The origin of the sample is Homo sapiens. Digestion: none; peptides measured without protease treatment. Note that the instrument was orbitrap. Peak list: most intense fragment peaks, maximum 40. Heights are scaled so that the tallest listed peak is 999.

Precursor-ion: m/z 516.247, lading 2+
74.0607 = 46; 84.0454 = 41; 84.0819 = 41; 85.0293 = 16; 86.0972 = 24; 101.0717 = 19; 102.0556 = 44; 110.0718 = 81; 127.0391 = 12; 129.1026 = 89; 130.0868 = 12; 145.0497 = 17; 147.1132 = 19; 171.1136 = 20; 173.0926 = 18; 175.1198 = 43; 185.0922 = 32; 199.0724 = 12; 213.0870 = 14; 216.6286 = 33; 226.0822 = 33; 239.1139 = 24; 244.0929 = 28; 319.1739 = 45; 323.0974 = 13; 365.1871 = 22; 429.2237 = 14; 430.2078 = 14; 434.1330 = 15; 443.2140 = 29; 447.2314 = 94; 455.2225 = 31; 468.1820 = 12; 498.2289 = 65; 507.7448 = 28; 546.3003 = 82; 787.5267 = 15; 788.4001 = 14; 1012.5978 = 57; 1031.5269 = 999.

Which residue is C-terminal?
Arginine, written R.

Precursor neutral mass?
1030.479 Da, from (m/z − 1.00728) × 2.

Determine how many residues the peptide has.
Residues: 9.

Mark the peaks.
y1 at 175.1198, y3 at 319.1739, y4 at 447.2314, y5 at 546.3003, y7 at 788.4001, b2 at 244.0929, y4-H2O at 429.2237, y4-NH3 at 430.2078, y8-NH3++ at 443.2140, b2-H2O at 226.0822, b4-H2O at 468.1820, a1 at 102.0556, imm. E-H2O at 84.0454, imm. Q at 101.0717

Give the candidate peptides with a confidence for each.
1. ENNQVQSGR 99%

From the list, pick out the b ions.
b2.